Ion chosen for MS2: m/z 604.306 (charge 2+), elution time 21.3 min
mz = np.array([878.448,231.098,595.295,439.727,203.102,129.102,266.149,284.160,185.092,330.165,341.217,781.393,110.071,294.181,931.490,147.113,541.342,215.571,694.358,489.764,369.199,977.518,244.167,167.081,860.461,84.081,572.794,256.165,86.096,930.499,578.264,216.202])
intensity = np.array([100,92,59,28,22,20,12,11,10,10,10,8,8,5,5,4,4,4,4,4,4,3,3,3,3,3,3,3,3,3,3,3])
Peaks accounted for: 369.199 [y3]; 595.295 [y5]; 694.358 [y6]; 781.393 [y7]; 878.448 [y8]; 439.727 [y8^2]; 977.518 [y9]; 231.098 [b2]; 330.165 [b3]; 578.264 [y5-NH3]; 203.102 [a2]; 167.081 [internal-PS-H2O]; 185.092 [internal-PS]; 266.149 [internal-VPS-H2O]; 284.160 [internal-VPS]; 110.071 [Imm-H]
Best hit: TEVPSVPEHGR
Posterior probability: 0.99
Protein match: Alpha-2-macroglobulin (A2M, P01023) | Residues: 885-895 | Measured neutral mass: 1206.597 Da | Stretches of unproven order: T1-E2, P7-E8, H9-R11

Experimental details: Source species: Homo sapiens. Sample conditions: material: depleted plasma; treatment: adalimumab; clinical group: axial spondyloarthritis, non-responder. Proteins were cut into peptides with trypsin. Spectra were acquired on Q Exactive HF.